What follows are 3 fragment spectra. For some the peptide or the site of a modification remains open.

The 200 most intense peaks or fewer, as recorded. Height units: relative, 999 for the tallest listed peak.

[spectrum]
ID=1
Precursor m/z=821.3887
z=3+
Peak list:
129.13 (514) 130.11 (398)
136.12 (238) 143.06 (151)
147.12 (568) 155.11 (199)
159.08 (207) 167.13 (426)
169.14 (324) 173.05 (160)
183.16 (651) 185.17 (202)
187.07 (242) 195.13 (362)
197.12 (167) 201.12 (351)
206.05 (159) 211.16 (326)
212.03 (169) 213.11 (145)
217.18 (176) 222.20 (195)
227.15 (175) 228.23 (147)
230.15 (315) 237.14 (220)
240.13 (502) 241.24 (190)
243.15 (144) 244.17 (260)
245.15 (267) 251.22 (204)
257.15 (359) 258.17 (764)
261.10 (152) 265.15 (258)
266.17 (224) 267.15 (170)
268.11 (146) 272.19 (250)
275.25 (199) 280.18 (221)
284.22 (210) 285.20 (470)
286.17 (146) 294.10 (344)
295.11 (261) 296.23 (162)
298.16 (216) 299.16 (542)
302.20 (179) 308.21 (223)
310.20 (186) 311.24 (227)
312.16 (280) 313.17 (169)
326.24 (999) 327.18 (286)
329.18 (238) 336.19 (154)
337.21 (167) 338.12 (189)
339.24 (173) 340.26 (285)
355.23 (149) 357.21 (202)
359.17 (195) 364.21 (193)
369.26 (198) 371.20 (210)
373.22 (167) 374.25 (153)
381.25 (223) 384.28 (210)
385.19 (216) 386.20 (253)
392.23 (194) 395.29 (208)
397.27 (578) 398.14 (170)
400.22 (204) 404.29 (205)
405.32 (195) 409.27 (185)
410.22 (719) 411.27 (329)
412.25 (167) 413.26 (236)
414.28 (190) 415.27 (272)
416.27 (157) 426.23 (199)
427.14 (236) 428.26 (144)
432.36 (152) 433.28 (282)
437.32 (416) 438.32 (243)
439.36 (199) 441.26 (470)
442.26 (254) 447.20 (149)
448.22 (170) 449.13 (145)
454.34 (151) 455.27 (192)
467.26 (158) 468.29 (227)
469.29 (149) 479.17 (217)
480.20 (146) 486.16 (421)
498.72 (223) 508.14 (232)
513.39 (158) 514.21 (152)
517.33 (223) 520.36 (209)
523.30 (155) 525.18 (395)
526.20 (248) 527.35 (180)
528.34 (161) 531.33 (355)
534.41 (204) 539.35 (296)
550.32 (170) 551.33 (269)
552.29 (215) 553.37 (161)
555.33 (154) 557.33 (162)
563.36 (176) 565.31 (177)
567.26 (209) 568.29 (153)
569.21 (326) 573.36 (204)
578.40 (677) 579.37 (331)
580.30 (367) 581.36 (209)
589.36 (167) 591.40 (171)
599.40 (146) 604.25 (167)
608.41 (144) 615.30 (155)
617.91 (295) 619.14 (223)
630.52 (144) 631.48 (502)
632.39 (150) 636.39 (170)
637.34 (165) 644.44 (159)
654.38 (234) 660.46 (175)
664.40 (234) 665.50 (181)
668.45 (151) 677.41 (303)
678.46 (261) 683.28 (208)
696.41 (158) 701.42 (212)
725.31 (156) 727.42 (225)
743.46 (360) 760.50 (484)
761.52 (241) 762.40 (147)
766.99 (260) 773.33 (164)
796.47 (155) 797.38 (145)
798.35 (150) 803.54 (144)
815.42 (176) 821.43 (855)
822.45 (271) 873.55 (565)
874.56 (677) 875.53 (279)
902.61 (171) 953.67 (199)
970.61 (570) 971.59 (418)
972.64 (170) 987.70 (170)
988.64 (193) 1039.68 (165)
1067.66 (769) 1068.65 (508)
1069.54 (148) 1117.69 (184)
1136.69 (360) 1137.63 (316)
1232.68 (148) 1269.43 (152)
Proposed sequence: AAEQMSTLPIDAPS[+79.9663]PLENLEQK, high, 90%
Matched intensity: 14% | Bond coverage: 13 of 21 | Taxon: Mus musculus | Stretches of unproven order: S6-P13
Fragment matches: 970.61 y8, 147.12 y1, 873.55 y7, 129.13 y1-H2O, 631.48 y5, 760.50 y6, 971.59 y8 isotope, 437.32 y7 2+, 1136.69 y10-H3PO4, 531.33 b5, 1137.63 y9, 244.17 a3, 272.19 b3, 761.52 y6 isotope, 517.33 y4, 701.42 b7-H2O, 404.29 y3, 400.22 b4, 275.25 y2, 143.06 b2, 632.39 y5 isotope

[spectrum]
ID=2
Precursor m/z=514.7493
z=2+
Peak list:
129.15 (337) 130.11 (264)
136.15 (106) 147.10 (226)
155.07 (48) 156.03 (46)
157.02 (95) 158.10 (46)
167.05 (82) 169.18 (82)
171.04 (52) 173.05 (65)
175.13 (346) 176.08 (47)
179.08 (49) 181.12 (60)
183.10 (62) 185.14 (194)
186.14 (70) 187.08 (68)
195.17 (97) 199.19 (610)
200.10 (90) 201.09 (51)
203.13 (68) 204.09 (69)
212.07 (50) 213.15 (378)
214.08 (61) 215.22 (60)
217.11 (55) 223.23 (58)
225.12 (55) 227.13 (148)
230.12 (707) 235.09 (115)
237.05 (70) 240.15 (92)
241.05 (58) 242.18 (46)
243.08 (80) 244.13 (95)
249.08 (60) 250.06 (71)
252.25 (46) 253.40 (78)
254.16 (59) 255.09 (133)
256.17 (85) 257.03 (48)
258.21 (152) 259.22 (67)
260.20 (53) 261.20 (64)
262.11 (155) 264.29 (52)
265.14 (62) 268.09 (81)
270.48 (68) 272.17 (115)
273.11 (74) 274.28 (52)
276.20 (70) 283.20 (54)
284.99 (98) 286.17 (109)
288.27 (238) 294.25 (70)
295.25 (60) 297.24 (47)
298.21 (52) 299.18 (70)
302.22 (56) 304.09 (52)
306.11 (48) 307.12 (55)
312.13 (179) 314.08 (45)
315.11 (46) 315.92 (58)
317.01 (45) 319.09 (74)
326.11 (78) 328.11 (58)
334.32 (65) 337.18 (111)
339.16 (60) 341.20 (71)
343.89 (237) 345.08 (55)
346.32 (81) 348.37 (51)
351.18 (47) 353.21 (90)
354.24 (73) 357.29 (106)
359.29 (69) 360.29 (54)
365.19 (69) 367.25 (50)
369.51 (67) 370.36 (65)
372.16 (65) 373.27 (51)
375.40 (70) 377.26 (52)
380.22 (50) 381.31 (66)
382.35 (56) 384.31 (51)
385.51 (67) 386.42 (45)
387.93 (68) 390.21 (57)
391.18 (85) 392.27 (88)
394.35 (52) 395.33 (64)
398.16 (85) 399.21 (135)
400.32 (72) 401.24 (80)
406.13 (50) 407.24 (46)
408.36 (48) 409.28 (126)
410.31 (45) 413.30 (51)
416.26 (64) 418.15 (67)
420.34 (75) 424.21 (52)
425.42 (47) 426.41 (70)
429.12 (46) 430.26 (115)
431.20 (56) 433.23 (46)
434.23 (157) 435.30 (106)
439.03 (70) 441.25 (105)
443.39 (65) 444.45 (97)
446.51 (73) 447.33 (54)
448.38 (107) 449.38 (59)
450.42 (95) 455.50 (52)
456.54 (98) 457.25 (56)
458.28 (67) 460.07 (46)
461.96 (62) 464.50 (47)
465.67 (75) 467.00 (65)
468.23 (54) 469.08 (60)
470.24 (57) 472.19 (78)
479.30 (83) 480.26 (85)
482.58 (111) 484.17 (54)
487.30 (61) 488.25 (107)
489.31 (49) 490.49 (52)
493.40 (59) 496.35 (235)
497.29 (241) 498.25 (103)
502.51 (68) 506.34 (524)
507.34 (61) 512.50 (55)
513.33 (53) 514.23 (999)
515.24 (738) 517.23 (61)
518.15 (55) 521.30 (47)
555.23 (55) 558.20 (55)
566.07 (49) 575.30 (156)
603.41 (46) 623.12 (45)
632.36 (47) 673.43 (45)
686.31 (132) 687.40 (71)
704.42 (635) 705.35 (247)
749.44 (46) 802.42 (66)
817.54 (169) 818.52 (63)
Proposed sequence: IIES[+79.9663]PPHR, very high, 99%
Matched intensity: 17% | Bond coverage: 5 of 7 | Taxon: Mus musculus | Stretches of unproven order: E3-S4
Fragment matches: 704.42 y6-H3PO4, 199.19 a2, 506.34 y4, 175.13 y1, 705.35 y6-H3PO4 isotope, 288.27 y5-H3PO4 2+, 312.13 y2, 575.30 y5-H3PO4, 227.13 b2, 409.28 y3, 802.42 y6, 507.34 y4 isotope, 410.31 y3 isotope

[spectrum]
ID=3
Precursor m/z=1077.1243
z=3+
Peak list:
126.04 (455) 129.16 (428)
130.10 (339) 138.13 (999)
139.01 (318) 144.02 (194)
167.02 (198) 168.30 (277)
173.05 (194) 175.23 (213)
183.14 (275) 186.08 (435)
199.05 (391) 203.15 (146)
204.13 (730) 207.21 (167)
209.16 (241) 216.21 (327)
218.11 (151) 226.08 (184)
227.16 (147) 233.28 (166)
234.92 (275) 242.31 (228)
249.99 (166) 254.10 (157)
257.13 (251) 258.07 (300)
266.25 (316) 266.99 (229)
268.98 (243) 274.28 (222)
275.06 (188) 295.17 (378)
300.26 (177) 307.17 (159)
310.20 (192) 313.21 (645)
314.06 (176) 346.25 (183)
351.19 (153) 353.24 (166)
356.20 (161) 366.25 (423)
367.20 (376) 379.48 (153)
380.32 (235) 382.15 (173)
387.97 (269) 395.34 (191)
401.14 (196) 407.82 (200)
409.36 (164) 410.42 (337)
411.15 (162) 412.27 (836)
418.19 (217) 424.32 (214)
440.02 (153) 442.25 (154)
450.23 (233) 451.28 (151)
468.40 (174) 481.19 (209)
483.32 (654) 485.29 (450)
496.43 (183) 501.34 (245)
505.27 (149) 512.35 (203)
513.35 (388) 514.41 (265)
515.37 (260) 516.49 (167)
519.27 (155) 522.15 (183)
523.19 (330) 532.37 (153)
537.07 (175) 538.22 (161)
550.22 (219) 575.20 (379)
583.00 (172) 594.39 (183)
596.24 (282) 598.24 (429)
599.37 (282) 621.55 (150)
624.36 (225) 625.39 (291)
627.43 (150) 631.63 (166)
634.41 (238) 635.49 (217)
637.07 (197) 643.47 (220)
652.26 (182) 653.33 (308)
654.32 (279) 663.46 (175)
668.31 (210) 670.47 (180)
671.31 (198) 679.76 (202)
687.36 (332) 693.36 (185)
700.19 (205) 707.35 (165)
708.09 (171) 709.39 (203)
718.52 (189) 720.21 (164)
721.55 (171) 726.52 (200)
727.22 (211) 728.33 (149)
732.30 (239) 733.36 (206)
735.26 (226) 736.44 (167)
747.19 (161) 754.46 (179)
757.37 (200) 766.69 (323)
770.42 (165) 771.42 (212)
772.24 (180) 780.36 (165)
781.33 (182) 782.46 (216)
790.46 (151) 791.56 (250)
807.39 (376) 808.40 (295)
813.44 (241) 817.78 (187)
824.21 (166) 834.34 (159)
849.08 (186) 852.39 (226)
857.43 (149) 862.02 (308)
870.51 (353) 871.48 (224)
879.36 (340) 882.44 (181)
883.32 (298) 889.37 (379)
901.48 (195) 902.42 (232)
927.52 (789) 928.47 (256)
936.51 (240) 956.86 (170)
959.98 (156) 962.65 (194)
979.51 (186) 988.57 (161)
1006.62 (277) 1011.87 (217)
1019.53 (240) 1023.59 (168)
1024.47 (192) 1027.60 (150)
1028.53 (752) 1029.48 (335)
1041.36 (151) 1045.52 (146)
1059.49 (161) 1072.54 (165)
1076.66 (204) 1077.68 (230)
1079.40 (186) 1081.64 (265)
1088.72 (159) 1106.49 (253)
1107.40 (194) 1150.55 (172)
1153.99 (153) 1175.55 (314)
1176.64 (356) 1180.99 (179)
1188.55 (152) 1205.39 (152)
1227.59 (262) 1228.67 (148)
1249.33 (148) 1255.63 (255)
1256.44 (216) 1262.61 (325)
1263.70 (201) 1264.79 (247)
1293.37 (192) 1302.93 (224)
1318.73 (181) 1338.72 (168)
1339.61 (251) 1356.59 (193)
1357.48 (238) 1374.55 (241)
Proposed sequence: unidentified

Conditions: Source species: Mus musculus. Data were collected on Orbitrap Fusion Lumos. Fragment tolerance: 0.5 m/z.